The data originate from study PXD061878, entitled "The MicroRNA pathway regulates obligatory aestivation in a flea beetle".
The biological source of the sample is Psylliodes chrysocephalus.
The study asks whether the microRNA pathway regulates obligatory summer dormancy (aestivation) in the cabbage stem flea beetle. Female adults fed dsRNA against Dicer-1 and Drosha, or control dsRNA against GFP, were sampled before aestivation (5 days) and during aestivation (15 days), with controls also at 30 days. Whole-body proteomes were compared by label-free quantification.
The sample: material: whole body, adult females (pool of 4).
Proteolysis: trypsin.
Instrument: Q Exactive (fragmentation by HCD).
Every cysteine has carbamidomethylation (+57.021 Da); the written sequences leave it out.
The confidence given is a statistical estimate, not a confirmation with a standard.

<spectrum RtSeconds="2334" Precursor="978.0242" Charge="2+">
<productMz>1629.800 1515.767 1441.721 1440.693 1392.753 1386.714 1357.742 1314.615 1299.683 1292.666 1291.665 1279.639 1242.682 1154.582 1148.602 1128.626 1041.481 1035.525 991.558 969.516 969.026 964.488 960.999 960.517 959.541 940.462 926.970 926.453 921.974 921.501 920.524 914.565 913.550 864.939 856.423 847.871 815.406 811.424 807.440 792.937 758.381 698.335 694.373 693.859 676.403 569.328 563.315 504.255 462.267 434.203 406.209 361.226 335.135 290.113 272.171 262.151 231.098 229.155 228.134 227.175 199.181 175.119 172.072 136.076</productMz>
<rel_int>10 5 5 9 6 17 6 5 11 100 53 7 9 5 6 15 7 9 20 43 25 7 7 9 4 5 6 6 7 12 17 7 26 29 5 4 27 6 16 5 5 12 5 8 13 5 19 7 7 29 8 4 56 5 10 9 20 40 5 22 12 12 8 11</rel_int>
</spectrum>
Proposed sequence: ILVNESGNHALMITTVSR (99%)
PTMs: none; Theoretical neutral mass: 1954.0306 Da; Precursor mass error: +1.7 ppm; Share of listed intensity explained: 45%; Bonds covered: 16 of 17; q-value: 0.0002; Species: Psylliodes chrysocephalus; Order not fixed by the main ion series: none
Labelled peaks:
ion	m/z
int(GN)	172.072
y1	175.119
a2	199.181
b2	227.175
y2	262.151
y3	361.226
y4	462.267
y5	563.315
b5	569.328
y6	676.403
y13^2	693.859
y14^2	758.381
y7	807.440
y15^2	815.406
y16-NH3^2	856.423
y16^2	864.939
y8	920.524
b9	964.488
parent-H2O^2	969.026
parent-NH3^2	969.516
y9	991.558
b10	1035.525
y10	1128.626
b11	1148.602
y11	1242.682
b12	1279.639
y12	1299.683
y13	1386.714
b13	1392.753
y14	1515.767
y15	1629.800